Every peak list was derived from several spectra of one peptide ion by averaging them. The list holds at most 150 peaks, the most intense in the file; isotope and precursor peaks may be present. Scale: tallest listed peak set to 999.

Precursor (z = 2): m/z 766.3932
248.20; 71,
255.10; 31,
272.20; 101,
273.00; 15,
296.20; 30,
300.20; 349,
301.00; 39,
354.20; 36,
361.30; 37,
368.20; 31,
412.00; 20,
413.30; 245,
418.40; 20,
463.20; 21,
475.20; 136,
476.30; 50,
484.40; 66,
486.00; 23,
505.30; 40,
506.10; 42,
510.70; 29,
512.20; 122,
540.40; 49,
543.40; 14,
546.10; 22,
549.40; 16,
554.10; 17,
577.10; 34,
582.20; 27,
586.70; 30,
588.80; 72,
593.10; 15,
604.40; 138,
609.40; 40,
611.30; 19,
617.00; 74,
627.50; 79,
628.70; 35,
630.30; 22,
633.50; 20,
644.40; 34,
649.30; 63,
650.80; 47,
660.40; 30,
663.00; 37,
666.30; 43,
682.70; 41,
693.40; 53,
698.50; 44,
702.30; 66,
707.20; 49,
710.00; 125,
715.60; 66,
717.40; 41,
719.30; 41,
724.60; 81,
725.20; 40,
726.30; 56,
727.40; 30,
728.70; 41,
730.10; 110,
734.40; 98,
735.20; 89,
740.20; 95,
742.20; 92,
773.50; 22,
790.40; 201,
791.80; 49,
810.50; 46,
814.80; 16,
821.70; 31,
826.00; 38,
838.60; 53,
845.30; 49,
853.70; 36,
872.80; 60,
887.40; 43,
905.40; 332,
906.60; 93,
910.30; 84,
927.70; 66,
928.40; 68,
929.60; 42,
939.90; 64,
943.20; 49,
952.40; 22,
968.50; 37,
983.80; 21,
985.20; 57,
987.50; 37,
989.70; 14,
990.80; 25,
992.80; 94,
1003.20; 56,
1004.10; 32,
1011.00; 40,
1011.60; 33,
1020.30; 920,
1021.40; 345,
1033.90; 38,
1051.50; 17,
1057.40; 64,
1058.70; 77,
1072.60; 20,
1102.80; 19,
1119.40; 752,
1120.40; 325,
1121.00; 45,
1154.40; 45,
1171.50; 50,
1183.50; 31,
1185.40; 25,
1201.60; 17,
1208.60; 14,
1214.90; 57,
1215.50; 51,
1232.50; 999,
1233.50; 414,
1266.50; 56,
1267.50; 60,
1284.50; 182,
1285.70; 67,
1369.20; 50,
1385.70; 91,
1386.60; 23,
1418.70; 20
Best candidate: LWLVDDWENITK (confidence 99%)
Calculated mass: 1530.7718 Da
From protein: Chromatin modification-related protein eaf3 (alp13, O13953)
Location: 180-191
Residues whose order the peaks leave open: none
Peak labels: y2 at 248.20 | a2 at 272.20 | b2 at 300.20 | y3 at 361.30 | b3 at 413.30 | y4 at 475.20 | y4 iso1 at 476.30 | b4 at 512.20 | y5 at 604.40 | b5-H2O at 609.40 | y11(2+) at 710.00 | b6 at 742.20 | y6 at 790.40 | y7-H2O at 887.40 | y7 at 905.40 | y7 iso1 at 906.60 | b7-H2O at 910.30 | b7 at 928.40 | b7 iso1 at 929.60 | y8 at 1020.30 | y8 iso1 at 1021.40 | b8 at 1057.40 | y9 at 1119.40 | y9 iso1 at 1120.40 | b9-NH3 at 1154.40 | b9 at 1171.50 | y10-NH3 at 1215.50 | y10 at 1232.50 | y10 iso1 at 1233.50 | b10-H2O at 1266.50 | b10-NH3 at 1267.50 | b10 at 1284.50 | b10 iso1 at 1285.70 | b11 at 1385.70 | b11 iso1 at 1386.60 | y11 at 1418.70

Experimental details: Sample species: Schizosaccharomyces pombe. The method of fragmentation was CID. Low-resolution MS/MS; allow 0.5 m/z on fragment masses.